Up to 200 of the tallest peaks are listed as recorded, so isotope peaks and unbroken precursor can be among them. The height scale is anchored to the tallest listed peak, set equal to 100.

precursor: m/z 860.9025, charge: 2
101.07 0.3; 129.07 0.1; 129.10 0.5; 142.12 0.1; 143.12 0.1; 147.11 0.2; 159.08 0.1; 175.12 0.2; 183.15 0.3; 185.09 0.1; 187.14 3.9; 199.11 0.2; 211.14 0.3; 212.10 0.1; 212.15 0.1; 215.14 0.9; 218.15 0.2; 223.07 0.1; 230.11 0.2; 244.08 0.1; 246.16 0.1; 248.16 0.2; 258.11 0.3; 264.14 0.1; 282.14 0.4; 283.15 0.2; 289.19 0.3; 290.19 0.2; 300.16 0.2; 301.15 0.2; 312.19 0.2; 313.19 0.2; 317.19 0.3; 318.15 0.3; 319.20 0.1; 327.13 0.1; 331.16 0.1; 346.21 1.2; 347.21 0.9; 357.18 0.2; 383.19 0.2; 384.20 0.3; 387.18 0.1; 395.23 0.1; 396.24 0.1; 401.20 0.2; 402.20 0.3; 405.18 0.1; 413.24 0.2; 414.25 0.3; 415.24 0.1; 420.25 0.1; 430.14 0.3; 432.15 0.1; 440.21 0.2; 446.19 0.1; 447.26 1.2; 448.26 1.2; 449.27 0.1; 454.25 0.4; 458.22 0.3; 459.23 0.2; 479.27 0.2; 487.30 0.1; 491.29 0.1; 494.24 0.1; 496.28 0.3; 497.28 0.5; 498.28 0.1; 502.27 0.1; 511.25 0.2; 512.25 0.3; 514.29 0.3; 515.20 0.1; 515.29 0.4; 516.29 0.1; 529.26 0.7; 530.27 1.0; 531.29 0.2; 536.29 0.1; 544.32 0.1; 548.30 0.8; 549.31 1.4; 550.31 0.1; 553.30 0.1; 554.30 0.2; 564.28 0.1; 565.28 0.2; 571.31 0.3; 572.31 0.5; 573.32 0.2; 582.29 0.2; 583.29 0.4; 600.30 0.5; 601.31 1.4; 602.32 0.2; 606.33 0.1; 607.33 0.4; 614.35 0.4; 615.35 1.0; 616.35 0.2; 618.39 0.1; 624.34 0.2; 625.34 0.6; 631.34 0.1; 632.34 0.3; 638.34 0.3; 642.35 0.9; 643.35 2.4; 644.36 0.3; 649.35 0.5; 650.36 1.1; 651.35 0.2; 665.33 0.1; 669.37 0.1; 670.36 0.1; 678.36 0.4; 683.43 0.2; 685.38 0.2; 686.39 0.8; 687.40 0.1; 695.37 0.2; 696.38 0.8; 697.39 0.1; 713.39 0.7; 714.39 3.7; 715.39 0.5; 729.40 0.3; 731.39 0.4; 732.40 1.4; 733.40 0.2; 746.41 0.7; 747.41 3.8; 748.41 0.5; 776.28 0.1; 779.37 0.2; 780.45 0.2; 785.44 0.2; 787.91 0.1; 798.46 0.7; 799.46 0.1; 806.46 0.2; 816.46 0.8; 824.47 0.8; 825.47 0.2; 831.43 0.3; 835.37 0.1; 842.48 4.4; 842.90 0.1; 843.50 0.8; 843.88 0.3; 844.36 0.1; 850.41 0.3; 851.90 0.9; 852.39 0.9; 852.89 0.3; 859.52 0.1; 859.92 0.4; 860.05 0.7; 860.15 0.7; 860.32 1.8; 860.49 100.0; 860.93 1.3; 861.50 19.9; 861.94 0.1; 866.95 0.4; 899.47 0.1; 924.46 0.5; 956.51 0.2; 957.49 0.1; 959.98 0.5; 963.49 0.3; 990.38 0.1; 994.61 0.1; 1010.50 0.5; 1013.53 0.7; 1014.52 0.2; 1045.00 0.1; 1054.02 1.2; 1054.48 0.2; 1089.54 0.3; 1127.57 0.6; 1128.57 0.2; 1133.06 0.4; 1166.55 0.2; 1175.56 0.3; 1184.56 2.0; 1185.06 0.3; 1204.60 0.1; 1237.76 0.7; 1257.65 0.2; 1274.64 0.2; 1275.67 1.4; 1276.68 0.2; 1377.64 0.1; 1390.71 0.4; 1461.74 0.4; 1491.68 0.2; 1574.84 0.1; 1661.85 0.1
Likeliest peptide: QTNCFNGGNALFHAAR
Conf.: 90%
Mass error: +0.3 ppm | Explained intensity: 3% | Source protein: Peptidase M28 (Amuc_0134, B2ULT4) | Residues: 37-52 | Organism: Akkermansia muciniphila | Observed mass: 1719.790 Da
Ion assignments:
175.12	y1 +R
246.16	y2 +A
317.19	y3 +A
454.25	y4 +H
785.44	y7 +ALF
956.51	y9 +GN
1013.53	y10 +G
1127.57	y11 +N
1274.64	y12 +F
1377.64	y13 +C
230.11	b2 +QT
212.10	b2-H2O
327.13	b3-NH3
430.14	b4-NH3
990.38	b10-NH3
101.07	a1
851.90	precursor-H2O(2+)
852.39	precursor-NH3(2+)
852.89	precursor-NH3(2+) M+1
1128.57	y11 M+1

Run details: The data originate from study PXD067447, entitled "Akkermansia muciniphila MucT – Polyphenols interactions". The sample derives from Akkermansia muciniphila ATCC BAA-835. Sample details: strain: MucT (ATCC BAA-835); material: cells; medium: basal medium; treatment: vehicle control; time: 12 h. Enzymatic digestion was performed using trypsin. Instrument used: Orbitrap Exploris 480. Fragmentation used: HCD.